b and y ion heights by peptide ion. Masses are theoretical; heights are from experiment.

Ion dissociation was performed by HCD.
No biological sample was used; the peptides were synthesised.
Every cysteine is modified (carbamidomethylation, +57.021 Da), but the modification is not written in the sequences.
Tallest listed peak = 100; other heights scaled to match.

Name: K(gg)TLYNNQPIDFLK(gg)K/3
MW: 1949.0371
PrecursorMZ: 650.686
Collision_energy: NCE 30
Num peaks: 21
147.113 9 y1
344.193 10 b2
367.695 5 b5^2
389.251 25 y2
424.717 30 b6^2
439.261 5 y6^2
457.277 24 b3
487.787 40 y7^2
488.746 10 b7^2
502.335 11 y3
537.272 4 b8^2
620.340 22 b4
649.403 20 y4
651.328 4 b10^2
734.383 26 b5
747.391 3 y11^2
764.430 54 y5
848.426 16 b6
877.514 18 y6
974.567 100 y7
976.485 17 b7

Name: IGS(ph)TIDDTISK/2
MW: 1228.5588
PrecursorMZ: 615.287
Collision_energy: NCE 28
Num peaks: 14
147.113 15 y1
171.113 32 b2
234.145 49 y2
338.111 16 b3
347.229 10 y3
396.211 9 y7^2
448.277 25 y4
563.304 26 y5
667.270 3 b6
678.330 100 y6
791.415 66 y7
892.462 38 y8
1059.461 21 y9
1116.482 44 y10

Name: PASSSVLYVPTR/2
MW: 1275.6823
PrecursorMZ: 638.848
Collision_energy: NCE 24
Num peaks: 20
169.097 40 b2
175.119 3 y1
256.129 26 b3
276.167 1 y2
343.161 23 b4
373.219 67 y3
430.193 13 b5
472.288 45 y4
529.262 29 b6
590.322 3 y11^2
635.351 91 y5
642.346 32 b7
748.435 100 y6
805.409 19 b8
847.504 37 y7
904.477 23 b9
934.536 42 y8
1021.568 26 y9
1108.600 65 y10
1179.637 20 y11